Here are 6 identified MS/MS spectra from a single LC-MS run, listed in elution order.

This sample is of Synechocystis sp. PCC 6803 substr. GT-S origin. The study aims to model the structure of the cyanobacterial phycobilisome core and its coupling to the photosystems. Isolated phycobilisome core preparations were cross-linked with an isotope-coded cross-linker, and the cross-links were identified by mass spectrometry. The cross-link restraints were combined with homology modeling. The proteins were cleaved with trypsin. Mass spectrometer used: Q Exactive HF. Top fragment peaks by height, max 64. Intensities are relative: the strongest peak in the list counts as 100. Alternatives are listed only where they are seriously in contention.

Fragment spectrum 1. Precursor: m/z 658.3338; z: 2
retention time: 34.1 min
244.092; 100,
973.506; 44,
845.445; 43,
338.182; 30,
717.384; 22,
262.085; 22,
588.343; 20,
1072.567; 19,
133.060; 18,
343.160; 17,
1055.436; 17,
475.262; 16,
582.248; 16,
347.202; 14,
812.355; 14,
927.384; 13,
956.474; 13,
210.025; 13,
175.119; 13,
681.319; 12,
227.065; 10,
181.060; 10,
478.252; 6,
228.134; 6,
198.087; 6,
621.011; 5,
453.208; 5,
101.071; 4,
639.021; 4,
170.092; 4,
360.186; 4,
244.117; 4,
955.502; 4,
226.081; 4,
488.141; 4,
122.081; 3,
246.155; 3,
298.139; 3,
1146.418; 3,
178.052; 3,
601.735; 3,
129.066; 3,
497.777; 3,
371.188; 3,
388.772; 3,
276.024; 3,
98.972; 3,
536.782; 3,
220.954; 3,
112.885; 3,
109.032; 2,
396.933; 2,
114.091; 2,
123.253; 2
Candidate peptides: {"DQVQQELQTAR": "confident"}
Peaks accounted for: 244.09: b2; 973.51: y8; 845.45: y7; 717.38: y6; 588.34: y5; 1072.57: y9; 343.16: b3; 475.26: y4; 582.25: b5-NH3; 347.20: y3; 956.47: y8-NH3; 175.12: y1; 227.07: b2-NH3; 478.25: y8-H2O^2; 228.13: int(QV); 453.21: b4-H2O; 101.07: imm. Q; 955.50: y8-H2O; 226.08: b2-H2O; 246.16: y2; 536.78: y9^2

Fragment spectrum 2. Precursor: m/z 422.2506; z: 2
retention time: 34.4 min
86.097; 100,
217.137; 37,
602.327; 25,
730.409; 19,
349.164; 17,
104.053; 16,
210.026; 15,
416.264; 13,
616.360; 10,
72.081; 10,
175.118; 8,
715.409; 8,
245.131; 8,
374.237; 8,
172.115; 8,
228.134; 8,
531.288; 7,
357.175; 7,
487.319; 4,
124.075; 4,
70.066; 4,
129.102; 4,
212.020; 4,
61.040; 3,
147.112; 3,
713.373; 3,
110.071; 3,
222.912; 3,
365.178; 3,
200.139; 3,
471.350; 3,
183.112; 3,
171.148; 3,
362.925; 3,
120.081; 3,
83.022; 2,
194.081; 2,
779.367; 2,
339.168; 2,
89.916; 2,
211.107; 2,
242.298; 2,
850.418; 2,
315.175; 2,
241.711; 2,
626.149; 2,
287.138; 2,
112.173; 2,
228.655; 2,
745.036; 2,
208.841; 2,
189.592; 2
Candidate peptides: {"LNEINLK": "fairly confident"}
Peaks accounted for: 86.10: imm. L/I; 730.41: y6; 616.36: y5; 374.24: y3; 228.13: b2; 357.18: b3; 487.32: y4; 129.10: y1-H2O; 147.11: y1; 713.37: y6-NH3; 200.14: a2; 339.17: b3-H2O; 211.11: b2-NH3

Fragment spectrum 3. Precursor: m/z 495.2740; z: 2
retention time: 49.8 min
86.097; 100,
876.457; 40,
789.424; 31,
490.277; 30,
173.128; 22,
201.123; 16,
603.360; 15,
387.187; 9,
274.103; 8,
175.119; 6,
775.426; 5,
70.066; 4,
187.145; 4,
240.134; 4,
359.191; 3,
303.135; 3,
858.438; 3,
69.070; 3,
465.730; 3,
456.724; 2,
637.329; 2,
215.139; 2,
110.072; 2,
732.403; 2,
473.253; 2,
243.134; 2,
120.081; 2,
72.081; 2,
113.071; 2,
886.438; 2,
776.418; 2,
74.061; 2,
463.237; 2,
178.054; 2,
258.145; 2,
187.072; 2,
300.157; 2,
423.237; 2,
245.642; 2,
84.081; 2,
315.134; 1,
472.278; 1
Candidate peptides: {"ISGELPFAR": "confident"}
Peaks accounted for: 86.10: imm. L/I; 876.46: y8; 789.42: y7; 490.28: y4; 173.13: a2; 201.12: b2; 603.36: y5; 387.19: b4; 274.10: int(SGE); 175.12: y1; 70.07: imm. P; 240.13: b3-H2O; 359.19: a4; 858.44: y8-H2O; 215.14: int(EL-CO); 732.40: y6; 473.25: y4-NH3; 243.13: int(EL); 120.08: imm. F; 258.15: b3; 187.07: int(GE); 300.16: int(GEL); 245.64: y4^2

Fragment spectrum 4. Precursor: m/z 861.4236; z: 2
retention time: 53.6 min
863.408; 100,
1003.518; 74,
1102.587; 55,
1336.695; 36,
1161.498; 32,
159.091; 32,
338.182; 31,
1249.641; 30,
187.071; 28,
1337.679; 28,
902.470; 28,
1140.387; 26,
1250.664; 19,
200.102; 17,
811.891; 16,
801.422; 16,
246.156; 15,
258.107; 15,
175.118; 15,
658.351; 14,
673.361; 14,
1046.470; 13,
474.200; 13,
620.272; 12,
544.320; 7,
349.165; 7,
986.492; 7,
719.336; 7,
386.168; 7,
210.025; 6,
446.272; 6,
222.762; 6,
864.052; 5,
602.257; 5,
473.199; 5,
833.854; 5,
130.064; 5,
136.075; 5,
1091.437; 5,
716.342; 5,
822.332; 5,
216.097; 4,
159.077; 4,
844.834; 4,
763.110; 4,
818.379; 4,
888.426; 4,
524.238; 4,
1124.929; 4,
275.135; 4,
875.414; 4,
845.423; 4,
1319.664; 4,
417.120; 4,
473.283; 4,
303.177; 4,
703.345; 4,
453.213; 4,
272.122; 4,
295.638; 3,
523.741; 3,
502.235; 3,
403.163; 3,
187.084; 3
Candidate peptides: {"DAAQSFVTTQEANLAR": "confident"}
Peaks accounted for: 1003.52: y9; 1102.59: y10; 1336.70: y12; 1161.50: b11-NH3; 187.07: b2; 902.47: y8; 200.10: int(AQ); 801.42: y7; 246.16: y2; 258.11: b3; 175.12: y1; 673.36: y6; 620.27: b6; 544.32: y5; 986.49: y9-NH3; 719.34: b7; 386.17: b4; 602.26: b6-H2O; 473.20: b5; 216.10: int(QS); 159.08: a2; 1319.66: y12-NH3; 473.28: y4

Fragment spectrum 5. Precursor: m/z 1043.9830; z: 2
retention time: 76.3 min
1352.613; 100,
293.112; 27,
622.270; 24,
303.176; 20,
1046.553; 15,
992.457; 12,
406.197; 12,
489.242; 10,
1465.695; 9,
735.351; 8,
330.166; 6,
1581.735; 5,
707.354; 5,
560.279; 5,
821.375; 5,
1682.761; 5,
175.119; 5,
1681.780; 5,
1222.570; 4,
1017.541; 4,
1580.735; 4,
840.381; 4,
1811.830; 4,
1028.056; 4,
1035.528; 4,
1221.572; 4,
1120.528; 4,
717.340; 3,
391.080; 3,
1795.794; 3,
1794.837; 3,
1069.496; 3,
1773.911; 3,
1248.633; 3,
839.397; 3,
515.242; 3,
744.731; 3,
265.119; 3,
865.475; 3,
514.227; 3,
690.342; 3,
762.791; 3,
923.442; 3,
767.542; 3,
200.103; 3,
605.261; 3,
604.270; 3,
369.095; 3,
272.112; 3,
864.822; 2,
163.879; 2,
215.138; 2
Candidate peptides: {"YEITDIPADMVDDVATYR": "fairly confident"}
Peaks accounted for: 1352.61: y12; 293.11: b2; 622.27: b5; 406.20: b3; 1465.70: y13; 735.35: b6; 330.17: int(ITD); 1581.74: y14+i; 707.35: a6; 821.38: y7-H2O; 175.12: y1; 1681.78: y15; 1580.74: y14; 717.34: b6-H2O; 1794.84: y16; 1069.50: y9; 839.40: y7; 265.12: a2; 215.14: int(IT)

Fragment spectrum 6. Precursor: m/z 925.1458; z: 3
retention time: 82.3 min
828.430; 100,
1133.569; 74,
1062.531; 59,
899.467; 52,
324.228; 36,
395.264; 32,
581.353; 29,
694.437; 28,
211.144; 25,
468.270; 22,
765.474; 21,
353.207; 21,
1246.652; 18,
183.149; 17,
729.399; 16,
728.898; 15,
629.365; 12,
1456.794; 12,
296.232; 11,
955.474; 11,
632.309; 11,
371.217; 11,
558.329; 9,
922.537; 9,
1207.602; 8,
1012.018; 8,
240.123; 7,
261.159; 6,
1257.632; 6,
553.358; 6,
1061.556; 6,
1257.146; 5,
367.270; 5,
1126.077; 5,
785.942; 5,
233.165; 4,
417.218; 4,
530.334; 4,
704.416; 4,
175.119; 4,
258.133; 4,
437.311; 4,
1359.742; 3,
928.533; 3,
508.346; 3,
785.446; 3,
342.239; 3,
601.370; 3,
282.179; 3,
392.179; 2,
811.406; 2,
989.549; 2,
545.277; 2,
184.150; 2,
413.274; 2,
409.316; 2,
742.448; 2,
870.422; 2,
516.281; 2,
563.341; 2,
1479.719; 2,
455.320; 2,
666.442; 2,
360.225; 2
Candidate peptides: {"LFVYEVIGLSQSTMTDGLDYPIRR": "fairly confident"}
Peaks accounted for: 955.47: y17^2; 1207.60: y21^2; 1012.02: y18^2; 261.16: b2; 1061.56: y19^2; 1257.15: y22^2; 1126.08: y20^2; 233.17: a2; 704.42: y5; 175.12: y1; 989.55: y8; 870.42: y15^2; 360.23: b3